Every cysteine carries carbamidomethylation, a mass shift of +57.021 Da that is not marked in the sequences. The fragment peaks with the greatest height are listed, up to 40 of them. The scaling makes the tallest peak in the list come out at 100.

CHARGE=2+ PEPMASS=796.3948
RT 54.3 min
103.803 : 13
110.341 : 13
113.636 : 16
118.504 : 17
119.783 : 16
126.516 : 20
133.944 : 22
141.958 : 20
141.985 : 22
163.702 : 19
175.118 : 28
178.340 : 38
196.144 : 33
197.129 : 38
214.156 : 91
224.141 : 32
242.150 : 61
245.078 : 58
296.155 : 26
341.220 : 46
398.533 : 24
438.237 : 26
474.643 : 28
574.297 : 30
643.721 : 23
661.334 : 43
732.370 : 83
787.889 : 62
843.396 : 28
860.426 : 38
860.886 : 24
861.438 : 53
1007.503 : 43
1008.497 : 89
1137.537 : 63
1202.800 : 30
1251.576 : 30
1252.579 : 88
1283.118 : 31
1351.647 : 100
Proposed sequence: QLVDEFQASGGVGER - firm, 99%
PTMs: none | Theoretical neutral mass: 1590.7638 Da | Mass error: +7.1 ppm | Cleavages seen: 8 of 14 | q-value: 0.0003 | From protein: Carnitine O-acetyltransferase (CRAT, P43155) | Protein positions: 68-82 | Organism: Homo sapiens | Measured neutral mass: 1590.775 Da | Order not fixed by the main ion series: Q1-L2, D4-E5, G10-E14
Assigned peaks:
* 214.16 = a2
* 732.37 = b6
* 787.89 = p-NH3 2+
* 242.15 = b2
* 245.08 = internal DE
* 341.22 = b3
* 661.33 = y7
* 1007.50 = y10
* 860.43 = b7
* 224.14 = b2-H2O
* 1251.58 = y12
* 574.30 = y6
* 843.40 = b7-NH3
* 175.12 = y1
* 438.24 = b4-H2O

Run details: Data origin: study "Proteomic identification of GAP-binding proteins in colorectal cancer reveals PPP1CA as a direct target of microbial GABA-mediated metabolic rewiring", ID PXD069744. Sample organism: Homo sapiens. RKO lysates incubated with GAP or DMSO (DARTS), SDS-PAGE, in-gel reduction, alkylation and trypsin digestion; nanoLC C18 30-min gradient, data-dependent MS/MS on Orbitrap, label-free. Recorded for this sample: strain: RKO; material: cell lysate; health: colorectal cancer; treatment: glyceraldehyde 3-phosphate. Digest: trypsin. Instrument and fragmentation method: Orbitrap Fusion Lumos, HCD.